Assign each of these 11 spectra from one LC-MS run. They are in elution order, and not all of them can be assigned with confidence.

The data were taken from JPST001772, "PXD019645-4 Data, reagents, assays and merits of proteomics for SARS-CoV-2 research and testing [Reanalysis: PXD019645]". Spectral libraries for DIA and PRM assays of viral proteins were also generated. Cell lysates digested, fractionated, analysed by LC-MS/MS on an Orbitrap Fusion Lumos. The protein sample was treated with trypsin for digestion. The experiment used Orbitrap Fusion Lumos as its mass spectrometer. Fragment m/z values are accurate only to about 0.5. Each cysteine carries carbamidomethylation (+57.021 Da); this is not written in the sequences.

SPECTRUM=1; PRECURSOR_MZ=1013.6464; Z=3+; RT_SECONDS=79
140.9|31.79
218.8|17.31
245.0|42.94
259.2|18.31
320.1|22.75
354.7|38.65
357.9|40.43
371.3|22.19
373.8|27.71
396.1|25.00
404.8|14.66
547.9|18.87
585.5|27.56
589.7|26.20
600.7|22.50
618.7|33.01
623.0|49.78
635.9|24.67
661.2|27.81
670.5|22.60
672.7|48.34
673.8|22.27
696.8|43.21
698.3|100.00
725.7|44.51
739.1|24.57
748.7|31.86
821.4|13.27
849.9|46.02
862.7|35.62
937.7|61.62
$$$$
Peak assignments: no ion series assigned
Candidate: none found

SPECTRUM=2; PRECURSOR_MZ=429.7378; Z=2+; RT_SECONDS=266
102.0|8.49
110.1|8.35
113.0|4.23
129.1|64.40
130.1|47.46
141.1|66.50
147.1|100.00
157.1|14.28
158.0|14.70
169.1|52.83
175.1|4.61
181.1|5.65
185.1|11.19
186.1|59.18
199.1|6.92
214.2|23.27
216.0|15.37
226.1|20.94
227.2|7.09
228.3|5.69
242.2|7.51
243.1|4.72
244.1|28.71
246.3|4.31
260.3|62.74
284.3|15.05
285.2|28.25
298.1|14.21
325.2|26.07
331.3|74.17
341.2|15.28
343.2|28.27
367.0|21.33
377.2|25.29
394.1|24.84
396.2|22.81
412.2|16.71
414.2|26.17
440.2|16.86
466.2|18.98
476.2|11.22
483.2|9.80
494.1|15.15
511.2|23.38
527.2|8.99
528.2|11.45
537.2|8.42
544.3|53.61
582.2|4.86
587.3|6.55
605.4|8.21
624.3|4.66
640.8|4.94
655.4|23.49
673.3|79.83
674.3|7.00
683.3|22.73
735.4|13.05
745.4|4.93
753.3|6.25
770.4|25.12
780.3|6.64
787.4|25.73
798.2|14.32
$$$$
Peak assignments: 147.1 -> y1, 260.3 -> y2, 331.3 -> y3, 544.3 -> y5, 673.3 -> y6, 787.4 -> y7, 186.1 -> b2, 528.2 -> b5, 129.1 -> y1-H2O, 242.2 -> y2-H2O, 655.4 -> y6-H2O, 770.4 -> y7-NH3, 169.1 -> b2-NH3, 298.1 -> b3-NH3, 511.2 -> b5-NH3, 582.2 -> b6-NH3, 158.0 -> a2, 674.3 -> y6 isotope
Candidate: ANENVALK [99%]
Precursor error: +0.4 ppm | Matched intensity: 49% | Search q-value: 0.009

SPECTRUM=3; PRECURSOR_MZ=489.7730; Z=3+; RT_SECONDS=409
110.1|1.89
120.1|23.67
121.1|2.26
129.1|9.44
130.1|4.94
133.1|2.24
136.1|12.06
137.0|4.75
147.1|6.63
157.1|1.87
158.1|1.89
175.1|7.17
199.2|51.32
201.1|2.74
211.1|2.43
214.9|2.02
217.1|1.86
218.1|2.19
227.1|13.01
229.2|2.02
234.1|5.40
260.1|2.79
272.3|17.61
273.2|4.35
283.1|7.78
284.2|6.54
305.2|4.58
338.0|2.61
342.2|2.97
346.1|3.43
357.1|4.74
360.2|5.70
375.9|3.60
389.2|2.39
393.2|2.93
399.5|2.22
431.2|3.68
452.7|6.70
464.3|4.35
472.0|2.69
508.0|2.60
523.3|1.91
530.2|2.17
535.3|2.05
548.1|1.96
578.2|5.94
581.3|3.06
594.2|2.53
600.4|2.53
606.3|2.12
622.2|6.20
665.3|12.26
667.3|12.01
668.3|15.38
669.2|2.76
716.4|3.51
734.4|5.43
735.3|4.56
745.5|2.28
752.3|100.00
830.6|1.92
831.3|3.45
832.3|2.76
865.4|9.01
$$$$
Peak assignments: no ion series assigned
Candidate: no reliable match

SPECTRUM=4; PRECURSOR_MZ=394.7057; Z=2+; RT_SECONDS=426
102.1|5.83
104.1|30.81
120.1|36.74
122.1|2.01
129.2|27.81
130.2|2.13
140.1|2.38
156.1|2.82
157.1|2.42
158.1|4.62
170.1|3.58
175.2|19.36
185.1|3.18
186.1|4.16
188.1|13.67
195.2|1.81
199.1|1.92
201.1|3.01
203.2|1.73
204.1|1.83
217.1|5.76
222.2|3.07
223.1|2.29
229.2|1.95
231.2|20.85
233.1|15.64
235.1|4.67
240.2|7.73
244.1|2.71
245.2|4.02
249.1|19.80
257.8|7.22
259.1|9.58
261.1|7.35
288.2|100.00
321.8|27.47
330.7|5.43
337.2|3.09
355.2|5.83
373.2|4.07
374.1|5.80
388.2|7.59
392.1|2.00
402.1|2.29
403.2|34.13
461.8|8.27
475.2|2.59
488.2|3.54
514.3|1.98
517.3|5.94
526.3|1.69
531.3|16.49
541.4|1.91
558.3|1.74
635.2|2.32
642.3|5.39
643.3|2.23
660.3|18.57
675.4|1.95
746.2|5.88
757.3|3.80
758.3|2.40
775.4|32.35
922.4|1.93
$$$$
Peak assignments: no ion series assigned
Candidate: unknown

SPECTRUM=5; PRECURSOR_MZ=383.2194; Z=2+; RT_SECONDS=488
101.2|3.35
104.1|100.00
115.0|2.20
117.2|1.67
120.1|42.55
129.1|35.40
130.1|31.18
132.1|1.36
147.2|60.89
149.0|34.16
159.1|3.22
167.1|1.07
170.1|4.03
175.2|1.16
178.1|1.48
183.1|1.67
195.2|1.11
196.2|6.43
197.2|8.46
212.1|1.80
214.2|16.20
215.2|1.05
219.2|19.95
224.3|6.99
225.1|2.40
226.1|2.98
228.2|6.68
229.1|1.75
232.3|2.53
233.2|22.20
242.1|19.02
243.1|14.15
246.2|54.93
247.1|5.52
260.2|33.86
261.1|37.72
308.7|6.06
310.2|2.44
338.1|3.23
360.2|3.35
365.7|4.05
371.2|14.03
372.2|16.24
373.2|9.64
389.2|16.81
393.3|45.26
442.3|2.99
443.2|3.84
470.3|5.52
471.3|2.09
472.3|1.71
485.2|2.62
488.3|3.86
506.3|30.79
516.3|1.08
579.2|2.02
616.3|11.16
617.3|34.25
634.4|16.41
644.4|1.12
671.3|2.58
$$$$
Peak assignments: no ion series assigned
Candidate: no reliable match

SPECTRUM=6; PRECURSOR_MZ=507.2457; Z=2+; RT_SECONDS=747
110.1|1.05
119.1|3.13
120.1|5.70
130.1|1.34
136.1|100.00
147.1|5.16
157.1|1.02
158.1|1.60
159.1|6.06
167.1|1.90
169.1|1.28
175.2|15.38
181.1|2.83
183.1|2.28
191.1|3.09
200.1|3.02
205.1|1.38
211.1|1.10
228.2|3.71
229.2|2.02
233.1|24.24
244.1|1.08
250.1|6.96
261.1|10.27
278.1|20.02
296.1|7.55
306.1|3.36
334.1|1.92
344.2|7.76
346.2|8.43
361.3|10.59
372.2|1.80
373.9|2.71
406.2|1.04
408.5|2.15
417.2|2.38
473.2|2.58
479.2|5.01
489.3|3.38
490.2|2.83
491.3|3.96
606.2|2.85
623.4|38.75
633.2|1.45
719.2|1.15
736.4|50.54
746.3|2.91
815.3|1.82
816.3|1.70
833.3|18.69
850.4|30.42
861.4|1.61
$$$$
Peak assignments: 175.2 -> y1, 361.3 -> y2, 623.4 -> y4, 736.4 -> y5, 850.4 -> y6, 278.1 -> b2, 344.2 -> y2-NH3, 491.3 -> y3-NH3, 606.2 -> y4-NH3, 833.3 -> y6-NH3, 261.1 -> b2-NH3, 489.3 -> b4-NH3, 250.1 -> a2, 120.1 -> imm(F), 159.1 -> imm(W)
Candidate: YNLDFWR [90%]
Precursor error: +0.2 ppm | Matched intensity: 52% | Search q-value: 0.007

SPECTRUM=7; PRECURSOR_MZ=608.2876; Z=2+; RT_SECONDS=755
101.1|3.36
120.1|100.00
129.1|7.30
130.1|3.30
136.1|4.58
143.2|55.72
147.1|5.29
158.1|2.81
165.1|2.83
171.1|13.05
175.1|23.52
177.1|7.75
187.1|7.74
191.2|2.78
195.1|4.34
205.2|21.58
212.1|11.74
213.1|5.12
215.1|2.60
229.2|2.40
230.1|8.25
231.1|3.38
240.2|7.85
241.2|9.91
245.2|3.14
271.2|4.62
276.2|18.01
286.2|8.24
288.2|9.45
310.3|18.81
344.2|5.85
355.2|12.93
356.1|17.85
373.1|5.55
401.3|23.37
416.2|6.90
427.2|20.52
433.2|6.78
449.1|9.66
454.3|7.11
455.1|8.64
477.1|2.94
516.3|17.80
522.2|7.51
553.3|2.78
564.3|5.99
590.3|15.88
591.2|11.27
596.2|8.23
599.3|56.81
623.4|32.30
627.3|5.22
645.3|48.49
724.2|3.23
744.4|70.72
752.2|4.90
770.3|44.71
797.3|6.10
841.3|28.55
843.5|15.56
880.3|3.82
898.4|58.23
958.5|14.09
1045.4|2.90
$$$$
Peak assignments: 175.1 -> y1, 898.4 -> y8, 516.3 -> b4, 645.3 -> b5, 744.4 -> b6, 841.3 -> b7, 158.1 -> y1-NH3, 454.3 -> y4-H2O, 553.3 -> y5-H2O, 401.3 -> b3-H2O, 627.3 -> b5-H2O, 286.2 -> y2-H2O or y5++, 599.3 -> parent-H2O++
Candidate: [Acetyl]-M[Oxidation]QTPEVPAER [55%]

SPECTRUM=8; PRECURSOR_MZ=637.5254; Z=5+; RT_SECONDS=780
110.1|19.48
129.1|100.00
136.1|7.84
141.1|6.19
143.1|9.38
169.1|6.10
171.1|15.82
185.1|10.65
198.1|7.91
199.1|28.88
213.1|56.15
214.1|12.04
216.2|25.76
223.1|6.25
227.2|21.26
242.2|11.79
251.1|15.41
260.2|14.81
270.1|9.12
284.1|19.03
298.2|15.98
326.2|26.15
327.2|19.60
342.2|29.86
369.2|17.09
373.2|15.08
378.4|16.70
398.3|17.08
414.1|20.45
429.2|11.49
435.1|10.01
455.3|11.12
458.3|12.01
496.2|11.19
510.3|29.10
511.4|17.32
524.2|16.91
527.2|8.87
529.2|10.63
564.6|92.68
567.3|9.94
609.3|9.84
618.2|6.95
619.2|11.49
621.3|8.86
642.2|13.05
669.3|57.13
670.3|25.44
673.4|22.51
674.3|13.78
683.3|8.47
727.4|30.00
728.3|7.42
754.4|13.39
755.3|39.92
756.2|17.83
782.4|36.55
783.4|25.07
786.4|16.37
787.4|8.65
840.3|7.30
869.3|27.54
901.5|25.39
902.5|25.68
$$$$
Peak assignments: no ion series assigned
Candidate: unknown

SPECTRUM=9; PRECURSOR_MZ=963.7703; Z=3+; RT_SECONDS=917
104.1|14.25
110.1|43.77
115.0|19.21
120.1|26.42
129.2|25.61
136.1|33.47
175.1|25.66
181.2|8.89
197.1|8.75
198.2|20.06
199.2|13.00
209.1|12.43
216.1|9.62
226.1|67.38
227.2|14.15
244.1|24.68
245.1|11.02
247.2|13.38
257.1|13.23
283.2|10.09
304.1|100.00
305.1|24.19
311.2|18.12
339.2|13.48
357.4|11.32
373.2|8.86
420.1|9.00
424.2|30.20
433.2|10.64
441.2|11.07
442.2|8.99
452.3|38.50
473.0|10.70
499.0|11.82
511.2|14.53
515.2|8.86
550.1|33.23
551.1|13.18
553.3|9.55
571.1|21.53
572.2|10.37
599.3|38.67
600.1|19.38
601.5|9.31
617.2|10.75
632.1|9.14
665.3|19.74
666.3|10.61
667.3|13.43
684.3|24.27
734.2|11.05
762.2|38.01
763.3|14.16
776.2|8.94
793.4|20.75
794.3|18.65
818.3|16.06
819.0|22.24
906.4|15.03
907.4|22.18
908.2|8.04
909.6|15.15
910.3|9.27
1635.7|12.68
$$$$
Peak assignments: 175.1 -> y1, 304.1 -> y2, 550.1 -> y4, 665.3 -> y5, 793.4 -> y6, 906.4 -> y7, 632.1 -> y15+++, 244.1 -> b2, 452.3 -> b4, 599.3 -> b5, 762.2 -> b6, 499.0 -> b8++, 776.2 -> y6-NH3, 226.1 -> b2-H2O, 216.1 -> a2, 424.2 -> a4, 104.1 -> imm(M), 110.1 -> imm(H), 120.1 -> imm(F), 136.1 -> imm(Y), 551.1 -> y4 isotope, 600.1 -> b5 isotope, 666.3 -> y5 isotope, 763.3 -> b6 isotope
Candidate: DQAHFYFSQMPQIFDKLQDMDER [99%]
Precursor error: -0.3 ppm | Matched intensity: 55% | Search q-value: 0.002

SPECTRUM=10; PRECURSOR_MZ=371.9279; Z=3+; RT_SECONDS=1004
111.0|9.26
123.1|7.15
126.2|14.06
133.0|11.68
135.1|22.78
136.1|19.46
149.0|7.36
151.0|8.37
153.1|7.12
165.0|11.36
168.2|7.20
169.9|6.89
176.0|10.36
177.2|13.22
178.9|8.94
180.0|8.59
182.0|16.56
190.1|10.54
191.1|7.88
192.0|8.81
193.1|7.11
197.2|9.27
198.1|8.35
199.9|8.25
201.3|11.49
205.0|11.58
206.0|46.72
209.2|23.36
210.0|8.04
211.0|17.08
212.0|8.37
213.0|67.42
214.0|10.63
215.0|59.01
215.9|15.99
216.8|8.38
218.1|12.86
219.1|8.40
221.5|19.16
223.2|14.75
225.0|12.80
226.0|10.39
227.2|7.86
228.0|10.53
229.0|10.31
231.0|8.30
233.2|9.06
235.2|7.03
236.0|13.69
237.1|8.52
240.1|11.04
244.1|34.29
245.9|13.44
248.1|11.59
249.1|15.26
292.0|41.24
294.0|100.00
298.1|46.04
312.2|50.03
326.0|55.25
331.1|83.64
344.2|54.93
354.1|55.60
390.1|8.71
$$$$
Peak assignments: no ion series assigned
Candidate: not identified

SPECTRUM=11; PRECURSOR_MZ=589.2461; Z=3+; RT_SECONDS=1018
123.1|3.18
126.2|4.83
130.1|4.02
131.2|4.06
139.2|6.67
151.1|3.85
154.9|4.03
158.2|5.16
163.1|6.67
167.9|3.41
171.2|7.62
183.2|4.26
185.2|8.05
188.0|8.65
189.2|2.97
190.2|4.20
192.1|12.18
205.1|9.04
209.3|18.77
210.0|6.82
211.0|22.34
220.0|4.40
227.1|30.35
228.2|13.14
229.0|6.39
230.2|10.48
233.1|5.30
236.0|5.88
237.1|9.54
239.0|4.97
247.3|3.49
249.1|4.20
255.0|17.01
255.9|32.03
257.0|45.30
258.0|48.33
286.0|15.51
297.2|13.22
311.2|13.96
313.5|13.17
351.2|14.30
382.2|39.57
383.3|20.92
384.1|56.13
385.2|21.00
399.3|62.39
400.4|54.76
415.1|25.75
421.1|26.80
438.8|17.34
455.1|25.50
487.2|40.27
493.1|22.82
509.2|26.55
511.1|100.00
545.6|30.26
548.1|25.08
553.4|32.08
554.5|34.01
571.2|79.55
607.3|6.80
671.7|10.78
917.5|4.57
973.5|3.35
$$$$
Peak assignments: no ion series assigned
Candidate: not identified